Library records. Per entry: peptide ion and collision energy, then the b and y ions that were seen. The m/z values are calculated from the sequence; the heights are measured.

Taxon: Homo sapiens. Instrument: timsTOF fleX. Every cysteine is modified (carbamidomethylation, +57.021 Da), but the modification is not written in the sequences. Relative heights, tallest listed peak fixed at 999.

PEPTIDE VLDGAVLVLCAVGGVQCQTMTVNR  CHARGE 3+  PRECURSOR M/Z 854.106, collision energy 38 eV
569.261	999	y9^2
675.816	679	y12^2
849.425	107	y7
880.550	242	b9
897.426	475	y16^2
946.961	291	y17^2
1009.455	281	y8
1040.581	330	b10
1137.514	126	y9
1210.686	582	b12
1324.729	359	b14

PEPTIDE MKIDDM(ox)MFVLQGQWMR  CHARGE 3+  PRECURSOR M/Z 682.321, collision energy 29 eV
881.357	307	b7
918.461	717	y7
1017.530	819	y8
1028.425	999	b8
1127.493	410	b9

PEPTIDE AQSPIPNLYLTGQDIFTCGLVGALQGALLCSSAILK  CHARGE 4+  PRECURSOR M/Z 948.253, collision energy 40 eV
778.413	216	y7
821.452	375	b8
857.500	466	y17^2
891.497	358	y8
966.026	475	y19^2
984.515	383	b9
1004.581	999	y9
1016.550	300	y20^2
1075.618	366	y10
1090.084	591	y21^2
1097.599	341	b10
1132.639	283	y11
1146.626	233	y22^2

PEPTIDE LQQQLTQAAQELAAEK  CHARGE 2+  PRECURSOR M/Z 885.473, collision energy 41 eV
859.452	390	y8
911.495	874	b8
930.489	359	y9
982.532	999	b9
1058.548	390	y10
1110.590	187	b10
1159.595	796	y11

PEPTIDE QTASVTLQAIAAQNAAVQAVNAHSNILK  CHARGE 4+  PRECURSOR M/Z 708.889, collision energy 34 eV
701.383	239	b7
829.441	159	b8
874.974	152	y17^2
896.495	239	y8
900.479	232	b9
910.492	999	y18^2
967.034	304	y19^2
995.563	80	y9
1002.553	384	y20^2
1013.563	152	b10
1066.582	195	y21^2
1066.600	152	y10
1084.600	188	b11

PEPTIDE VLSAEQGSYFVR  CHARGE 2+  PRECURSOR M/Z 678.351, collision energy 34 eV
300.192	12	b3
728.373	22	y6
772.384	12	b8
856.431	74	y7
935.447	12	b9
985.474	999	y8
1056.511	278	y9
1082.515	14	b10
1143.543	127	y10
1181.584	62	b11
1256.627	28	y11

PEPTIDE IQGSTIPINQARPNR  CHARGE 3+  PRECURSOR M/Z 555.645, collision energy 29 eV
712.392	300	y13^2
741.411	687	y6
855.454	150	y7
1065.591	999	y9
1178.675	524	y10

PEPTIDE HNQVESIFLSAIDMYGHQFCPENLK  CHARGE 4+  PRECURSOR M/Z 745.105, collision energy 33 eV
762.342	187	y12^2
808.395	156	b7
819.856	421	y13^2
876.398	259	y14^2
907.434	229	y7
911.916	343	y15^2
955.432	999	y16^2
955.463	331	b8
1011.974	373	y17^2
1035.493	283	y8
1068.547	72	b9
1085.508	60	y18^2

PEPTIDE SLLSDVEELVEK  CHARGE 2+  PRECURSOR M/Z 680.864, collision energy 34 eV
845.461	76	y7
873.420	320	b8
960.488	953	y8
986.504	168	b9
1047.520	999	y9
1085.573	427	b10
1160.604	290	y10